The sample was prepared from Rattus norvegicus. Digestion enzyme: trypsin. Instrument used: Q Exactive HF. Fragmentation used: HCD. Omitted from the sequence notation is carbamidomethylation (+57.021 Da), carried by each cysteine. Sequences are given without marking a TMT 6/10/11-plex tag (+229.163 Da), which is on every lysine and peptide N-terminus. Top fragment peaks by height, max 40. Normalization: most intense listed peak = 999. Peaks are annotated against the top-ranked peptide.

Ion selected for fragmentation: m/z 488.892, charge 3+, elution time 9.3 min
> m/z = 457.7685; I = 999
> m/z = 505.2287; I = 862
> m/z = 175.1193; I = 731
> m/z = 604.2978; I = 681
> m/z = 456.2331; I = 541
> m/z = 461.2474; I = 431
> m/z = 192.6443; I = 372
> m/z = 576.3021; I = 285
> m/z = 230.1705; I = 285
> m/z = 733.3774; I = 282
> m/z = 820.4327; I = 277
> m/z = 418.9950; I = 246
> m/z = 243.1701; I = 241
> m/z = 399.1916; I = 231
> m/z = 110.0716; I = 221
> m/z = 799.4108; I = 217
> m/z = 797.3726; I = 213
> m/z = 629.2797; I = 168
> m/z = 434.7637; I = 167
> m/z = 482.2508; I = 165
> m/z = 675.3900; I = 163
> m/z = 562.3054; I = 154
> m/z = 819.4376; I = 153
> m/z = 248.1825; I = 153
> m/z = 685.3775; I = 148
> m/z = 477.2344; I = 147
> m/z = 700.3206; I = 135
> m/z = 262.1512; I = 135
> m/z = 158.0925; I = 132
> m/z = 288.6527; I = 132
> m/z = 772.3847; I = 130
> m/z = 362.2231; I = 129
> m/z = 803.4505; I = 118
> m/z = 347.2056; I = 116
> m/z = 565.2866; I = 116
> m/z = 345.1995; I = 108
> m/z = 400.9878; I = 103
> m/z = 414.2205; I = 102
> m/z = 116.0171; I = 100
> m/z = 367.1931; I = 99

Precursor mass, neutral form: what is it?
Neutral mass = 3 × (m/z − 1.00728) = 1463.654 Da.

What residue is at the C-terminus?
Arginine [R].

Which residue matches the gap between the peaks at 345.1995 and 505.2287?
The observed gap, 160.0292, agrees with the residue mass of cysteine (C) with carbamidomethylation, 160.0306.

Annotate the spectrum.
175.12 → y1
262.15 → y2
345.20 → b1
505.23 → b2
604.30 → b3
772.38 → b5
158.09 → y1-NH3
482.25 → y4-CH4SO
629.28 → y5-CH4SO
700.32 → y6-CH4SO
797.37 → y7-CH4SO
477.23 → a2
576.30 → a3
110.07 → imm. H
230.17 → intact tag

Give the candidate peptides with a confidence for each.
DCVPAM(ox)M(ox)HSR, firm

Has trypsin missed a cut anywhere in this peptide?
No missed cleavages.

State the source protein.
WASH complex subunit 4 (Washc4, A0ABK0LHS6), residues 639 to 648.

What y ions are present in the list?
y1 and y2.